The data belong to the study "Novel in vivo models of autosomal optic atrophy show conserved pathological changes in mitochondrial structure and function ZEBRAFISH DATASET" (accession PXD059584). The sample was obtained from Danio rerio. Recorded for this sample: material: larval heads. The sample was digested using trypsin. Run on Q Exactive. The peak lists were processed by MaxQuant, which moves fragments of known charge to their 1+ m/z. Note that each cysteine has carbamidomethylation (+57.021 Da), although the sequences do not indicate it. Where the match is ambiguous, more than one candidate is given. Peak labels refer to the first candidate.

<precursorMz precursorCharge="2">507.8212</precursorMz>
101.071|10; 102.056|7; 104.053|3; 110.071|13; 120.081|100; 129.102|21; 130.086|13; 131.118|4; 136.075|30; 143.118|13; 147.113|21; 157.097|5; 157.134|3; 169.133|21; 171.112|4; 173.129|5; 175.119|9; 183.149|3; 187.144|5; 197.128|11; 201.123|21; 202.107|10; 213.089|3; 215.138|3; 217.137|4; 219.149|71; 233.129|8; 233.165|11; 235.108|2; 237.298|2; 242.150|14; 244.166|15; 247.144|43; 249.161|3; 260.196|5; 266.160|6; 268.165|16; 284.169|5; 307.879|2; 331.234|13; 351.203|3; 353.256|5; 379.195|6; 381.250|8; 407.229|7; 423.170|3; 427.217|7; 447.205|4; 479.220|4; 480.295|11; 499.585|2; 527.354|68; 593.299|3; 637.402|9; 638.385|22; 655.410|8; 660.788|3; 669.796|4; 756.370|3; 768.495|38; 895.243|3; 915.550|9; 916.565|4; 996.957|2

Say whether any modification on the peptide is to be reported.
No reportable modification.

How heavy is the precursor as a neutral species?
Using (m/z − 1.00728) × 2, the mass is 1013.628 Da.

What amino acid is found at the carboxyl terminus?
Lysine (K).

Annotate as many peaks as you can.
147.113: y1, 260.196: y2, 331.234: y3, 527.354: y5, 655.410: y6, 768.495: y7, 247.144: b2, 129.102: y1-H2O, 130.086: y1-NH3, 638.385: y6-NH3, 219.149: a2, 143.118: int(VA-CO), 169.133: int(PV-CO), 171.112: int(VA), 197.128: int(PV), 242.150: int(LQ), 268.165: int(PVA), 381.250: int(PVAL), 101.071: imm. Q, 120.081: imm. F

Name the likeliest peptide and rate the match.
1) VFLQPVALK (prob. 0.99)

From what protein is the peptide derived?
RNA binding motif protein 12B (rbm12bb, E7F6E2), residues 293 to 301.

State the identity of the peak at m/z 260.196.
The peak at m/z 260.196 belongs to y2, i.e. the last 2 residues (LK), charge 1+.